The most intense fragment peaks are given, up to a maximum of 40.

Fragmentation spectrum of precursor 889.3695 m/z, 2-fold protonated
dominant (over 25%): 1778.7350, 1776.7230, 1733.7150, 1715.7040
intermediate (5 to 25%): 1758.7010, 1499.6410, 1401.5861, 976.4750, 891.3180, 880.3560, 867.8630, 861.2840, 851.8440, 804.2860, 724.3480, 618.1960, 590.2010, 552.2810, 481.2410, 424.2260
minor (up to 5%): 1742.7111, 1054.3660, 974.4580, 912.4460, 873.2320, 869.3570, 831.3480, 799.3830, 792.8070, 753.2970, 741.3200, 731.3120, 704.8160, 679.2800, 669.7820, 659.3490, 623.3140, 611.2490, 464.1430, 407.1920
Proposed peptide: YDVSEWSYTAAGNYK plus an aluminium ion in place of three protons (+23.958 Da), site not determined
Confidence in the match: 0.90
Observed mass: 1776.724 Da
Assignments:
y3 424.2260
y4 481.2410
y5 552.2810
y6 623.3140
y7 724.3480
y9 974.4580
y13 1499.6410
b5 618.1960
b6 804.2860
b7 891.3180
b8 1054.3660
y3-NH3 407.1920
y13-H2O²⁺ 741.3200
a5 590.2010
p-H2O²⁺ 880.3560

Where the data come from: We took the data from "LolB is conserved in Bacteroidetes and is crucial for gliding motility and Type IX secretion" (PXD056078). The sample was obtained from Flavobacterium johnsoniae. The protease here was trypsin. The instrument used was timsTOF Pro.